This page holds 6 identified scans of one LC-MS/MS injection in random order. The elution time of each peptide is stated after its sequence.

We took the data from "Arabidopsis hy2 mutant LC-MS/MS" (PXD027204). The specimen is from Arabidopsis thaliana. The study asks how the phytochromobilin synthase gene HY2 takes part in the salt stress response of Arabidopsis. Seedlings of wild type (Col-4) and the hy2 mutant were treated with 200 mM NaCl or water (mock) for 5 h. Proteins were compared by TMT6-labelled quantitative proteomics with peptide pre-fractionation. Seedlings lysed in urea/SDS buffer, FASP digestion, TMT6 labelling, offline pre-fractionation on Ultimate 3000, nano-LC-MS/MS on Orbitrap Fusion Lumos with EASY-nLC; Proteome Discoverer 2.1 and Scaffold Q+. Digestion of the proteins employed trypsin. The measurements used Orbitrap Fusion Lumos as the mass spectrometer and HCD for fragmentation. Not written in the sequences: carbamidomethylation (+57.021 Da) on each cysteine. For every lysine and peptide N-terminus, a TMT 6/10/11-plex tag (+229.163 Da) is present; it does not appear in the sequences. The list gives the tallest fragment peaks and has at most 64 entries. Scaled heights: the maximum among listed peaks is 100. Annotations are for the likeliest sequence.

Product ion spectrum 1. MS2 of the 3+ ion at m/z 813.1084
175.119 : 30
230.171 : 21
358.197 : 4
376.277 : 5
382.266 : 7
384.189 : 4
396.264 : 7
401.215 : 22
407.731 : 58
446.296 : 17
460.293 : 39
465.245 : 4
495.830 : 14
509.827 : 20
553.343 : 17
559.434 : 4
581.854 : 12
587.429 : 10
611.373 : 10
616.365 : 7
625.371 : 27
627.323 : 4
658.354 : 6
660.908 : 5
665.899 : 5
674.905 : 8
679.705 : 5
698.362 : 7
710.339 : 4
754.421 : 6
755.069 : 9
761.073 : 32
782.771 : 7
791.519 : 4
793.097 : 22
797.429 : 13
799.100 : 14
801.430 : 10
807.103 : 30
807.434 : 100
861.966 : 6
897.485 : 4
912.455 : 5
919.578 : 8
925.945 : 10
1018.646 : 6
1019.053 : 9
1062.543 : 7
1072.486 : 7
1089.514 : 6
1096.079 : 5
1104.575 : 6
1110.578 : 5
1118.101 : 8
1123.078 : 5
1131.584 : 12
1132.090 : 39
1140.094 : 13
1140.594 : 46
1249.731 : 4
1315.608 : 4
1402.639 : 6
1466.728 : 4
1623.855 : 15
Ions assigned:
  175.12 y1
  230.17 tag ion
  358.20 y6^2
  384.19 y3-NH3
  396.26 b3^2
  401.22 y3
  407.73 y7^2
  460.29 b4^2
  465.25 y8^2
  509.83 b5^2
  553.34 b6^2
  559.43 a1
  581.85 b7^2
  587.43 b1
  616.37 b8-H2O^2
  625.37 b8^2
  627.32 y5-NH3
  665.90 b9-H2O^2
  674.91 b9^2
  698.36 y6-NH3
  710.34 y13^2
  791.52 b3
  797.43 y7-NH3
  807.10 p-H2O^3
  807.43 p-NH3^3
  861.97 b12^2
  897.49 b13^2
  912.46 y8-NH3
  919.58 b4
  925.95 y17^2
  1018.65 b5
  1019.05 b15^2
  1072.49 y9-NH3
  1089.51 y9
  1249.73 b8
  1315.61 y12-NH3
  1402.64 y13-NH3
  1623.86 b11
Peptide: KGFQVSGSVCDVASRPER (firm, 99%)
RT: 48.6 min

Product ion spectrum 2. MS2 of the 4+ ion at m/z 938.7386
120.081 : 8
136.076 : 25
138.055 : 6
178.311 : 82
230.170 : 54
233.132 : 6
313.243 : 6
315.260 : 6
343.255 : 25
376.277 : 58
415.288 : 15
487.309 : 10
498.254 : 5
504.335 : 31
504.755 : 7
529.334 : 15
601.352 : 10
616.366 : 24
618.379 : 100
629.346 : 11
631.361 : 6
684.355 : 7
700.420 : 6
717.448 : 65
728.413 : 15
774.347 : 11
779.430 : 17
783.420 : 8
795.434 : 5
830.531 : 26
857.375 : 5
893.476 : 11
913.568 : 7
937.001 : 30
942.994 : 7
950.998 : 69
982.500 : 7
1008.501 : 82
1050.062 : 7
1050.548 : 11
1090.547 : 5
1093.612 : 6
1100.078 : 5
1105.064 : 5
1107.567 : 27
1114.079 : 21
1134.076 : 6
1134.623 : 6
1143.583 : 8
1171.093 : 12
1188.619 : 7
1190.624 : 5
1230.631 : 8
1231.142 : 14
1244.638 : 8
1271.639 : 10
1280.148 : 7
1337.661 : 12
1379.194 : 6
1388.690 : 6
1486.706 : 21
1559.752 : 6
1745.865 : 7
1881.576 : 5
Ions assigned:
  120.08 imm. F
  136.08 imm. Y
  230.17 tag ion
  315.26 a1
  343.26 b1
  376.28 y1
  415.29 internal GK
  487.31 y2-NH3
  504.34 y2
  529.33 b2
  601.35 y3-NH3
  616.37 b3
  618.38 y3
  631.36 internal TDGK
  700.42 y4-NH3
  717.45 y4
  779.43 b4
  830.53 y5
  893.48 b5
  913.57 y6-CH4SO
  951.00 b12^2
  1008.50 b6
  1090.55 b7-NH3
  1105.06 b15-H2O^2
  1107.57 b7
  1114.08 b15^2
  1134.08 b16-NH3^2
  1171.09 b17^2
  1244.64 b18^2
  1271.64 b19-NH3^2
  1280.15 b19^2
  1337.66 b20^2
  1379.19 b21-H2O^2
  1486.71 b10
Peptide: IWSYNDVYTDGKPTQGGFADTM[+15.9949]IVNQK (firm, 99%)
RT: 90.6 min

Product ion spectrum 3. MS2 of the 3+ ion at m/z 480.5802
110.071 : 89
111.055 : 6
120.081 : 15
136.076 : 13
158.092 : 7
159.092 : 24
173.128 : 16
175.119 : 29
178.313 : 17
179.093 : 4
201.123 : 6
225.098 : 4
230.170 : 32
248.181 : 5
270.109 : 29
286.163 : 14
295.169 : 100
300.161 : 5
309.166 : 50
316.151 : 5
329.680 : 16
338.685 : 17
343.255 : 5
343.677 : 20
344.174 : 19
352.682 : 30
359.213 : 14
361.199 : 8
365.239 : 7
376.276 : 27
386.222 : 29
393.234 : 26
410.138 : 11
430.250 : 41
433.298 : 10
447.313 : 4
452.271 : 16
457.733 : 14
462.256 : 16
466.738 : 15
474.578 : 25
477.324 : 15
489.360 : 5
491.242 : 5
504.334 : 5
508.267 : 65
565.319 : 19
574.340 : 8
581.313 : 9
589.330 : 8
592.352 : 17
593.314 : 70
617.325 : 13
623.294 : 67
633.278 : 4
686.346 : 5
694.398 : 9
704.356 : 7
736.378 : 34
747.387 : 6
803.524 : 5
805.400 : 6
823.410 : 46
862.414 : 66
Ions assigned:
  110.07 imm. H
  120.08 imm. F
  136.08 imm. Y
  158.09 y1-NH3
  159.09 imm. W
  173.13 internal SI-CO
  175.12 y1
  201.12 internal SI
  225.10 internal SH
  230.17 tag ion
  300.16 b3-H2O^2
  309.17 b3^2
  316.15 internal SID
  343.68 b4-H2O^2
  344.17 y2-NH3
  352.68 b4^2
  361.20 y2
  365.24 a1
  393.23 b1
  452.27 a2
  457.73 b6-H2O^2
  462.26 b2-H2O
  466.74 b6^2
  474.58 p-H2O^3
  491.24 y3-NH3
  508.27 y3
  589.33 a3
  617.33 b3
  623.29 y4
  686.35 b4-H2O
  704.36 b4
  736.38 y5
  805.40 y6-H2O
  823.41 y6
Peptide: YSHSIDFWR (firm, 99%)
RT: 67.0 min

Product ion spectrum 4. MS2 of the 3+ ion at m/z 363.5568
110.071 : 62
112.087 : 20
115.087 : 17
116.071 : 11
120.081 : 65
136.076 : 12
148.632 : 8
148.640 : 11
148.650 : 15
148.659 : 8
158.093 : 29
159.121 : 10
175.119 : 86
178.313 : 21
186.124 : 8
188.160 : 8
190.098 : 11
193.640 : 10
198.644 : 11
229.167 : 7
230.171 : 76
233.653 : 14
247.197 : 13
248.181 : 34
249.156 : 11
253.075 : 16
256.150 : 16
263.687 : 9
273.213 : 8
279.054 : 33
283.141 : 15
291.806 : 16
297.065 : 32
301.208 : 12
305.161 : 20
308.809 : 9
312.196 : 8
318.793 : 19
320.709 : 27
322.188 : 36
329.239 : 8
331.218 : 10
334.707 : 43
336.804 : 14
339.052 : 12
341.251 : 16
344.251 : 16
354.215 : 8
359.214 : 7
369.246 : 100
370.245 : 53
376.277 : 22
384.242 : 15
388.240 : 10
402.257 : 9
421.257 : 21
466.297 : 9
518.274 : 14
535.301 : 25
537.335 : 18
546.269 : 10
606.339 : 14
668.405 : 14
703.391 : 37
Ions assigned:
  112.09 imm. R-NH3
  120.08 imm. F
  158.09 y1-NH3
  175.12 y1
  193.64 b1^2
  230.17 tag ion
  233.65 b2-NH3^2
  283.14 internal PAN
  305.16 y2-NH3
  322.19 y2
  334.71 b4^2
  384.24 b5^2
  421.26 y3
  466.30 b2-NH3
  518.27 y4-NH3
  535.30 y4
  537.34 b3-NH3
  606.34 y5
  668.41 b4
  703.39 y6
Peptide: RPANVFR (firm, 99%)
RT: 20.0 min

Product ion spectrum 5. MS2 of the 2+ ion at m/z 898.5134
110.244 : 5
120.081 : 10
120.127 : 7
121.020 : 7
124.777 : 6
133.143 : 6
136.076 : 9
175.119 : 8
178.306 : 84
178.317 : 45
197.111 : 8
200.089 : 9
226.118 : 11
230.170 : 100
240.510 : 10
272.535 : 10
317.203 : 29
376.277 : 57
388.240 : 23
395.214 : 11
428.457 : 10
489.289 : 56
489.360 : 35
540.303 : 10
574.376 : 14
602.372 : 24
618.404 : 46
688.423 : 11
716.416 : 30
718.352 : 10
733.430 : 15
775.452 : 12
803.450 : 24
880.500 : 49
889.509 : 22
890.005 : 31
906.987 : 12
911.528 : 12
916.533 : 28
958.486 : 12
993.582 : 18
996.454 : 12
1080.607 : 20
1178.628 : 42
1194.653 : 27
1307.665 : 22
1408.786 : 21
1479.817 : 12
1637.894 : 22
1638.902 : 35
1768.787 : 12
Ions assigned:
  120.08 imm. F
  230.17 tag ion
  317.20 b1
  376.28 y1
  388.24 b2
  489.29 b3
  489.36 y2
  574.38 a4
  602.37 b4
  618.40 y3
  688.42 a5
  716.42 b5
  733.43 y4
  775.45 a6
  803.45 b6
  880.50 y5
  889.51 p-H2O^2
  890.01 p-NH3^2
  916.53 b7
  993.58 y6
  1080.61 y7
  1178.63 b9
  1194.65 y8
  1307.67 b10
  1408.79 y10
  1479.82 y11
Peptide: SATINSIFDELK (firm, 99%)
RT: 99.4 min

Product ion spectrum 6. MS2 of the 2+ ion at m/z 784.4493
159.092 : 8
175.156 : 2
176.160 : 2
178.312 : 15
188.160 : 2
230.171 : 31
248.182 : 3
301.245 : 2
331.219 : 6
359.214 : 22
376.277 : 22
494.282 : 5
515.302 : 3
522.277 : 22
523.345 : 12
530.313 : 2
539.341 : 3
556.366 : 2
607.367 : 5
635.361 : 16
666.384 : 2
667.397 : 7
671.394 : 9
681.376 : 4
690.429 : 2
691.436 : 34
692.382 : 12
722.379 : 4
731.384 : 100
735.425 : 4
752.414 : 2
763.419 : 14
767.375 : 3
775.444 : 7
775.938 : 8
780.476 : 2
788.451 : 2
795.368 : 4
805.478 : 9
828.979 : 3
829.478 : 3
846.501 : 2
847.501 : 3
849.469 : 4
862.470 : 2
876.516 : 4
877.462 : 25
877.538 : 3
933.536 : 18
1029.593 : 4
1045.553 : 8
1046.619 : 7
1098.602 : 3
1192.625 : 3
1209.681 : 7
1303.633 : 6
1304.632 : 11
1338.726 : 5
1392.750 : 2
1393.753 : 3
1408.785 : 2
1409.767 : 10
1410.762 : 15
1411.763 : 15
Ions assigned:
  230.17 tag ion
  331.22 a1
  359.21 b1
  376.28 y1
  494.28 a2
  515.30 y8-NH3^2
  522.28 b2
  523.35 y2
  607.37 a3
  635.36 b3
  691.44 y4
  692.38 b4
  735.43 a5
  763.42 b5
  775.44 p-H2O^2
  775.94 p-NH3^2
  788.45 y5-NH3
  805.48 y5
  849.47 a6
  876.52 y6
  877.46 b6
  933.54 y7
  1029.59 y8-NH3
  1045.55 b8
  1046.62 y8
  1192.63 b9
  1209.68 y9
Peptide: EYIGANPAFK (firm, 99%)
RT: 62.2 min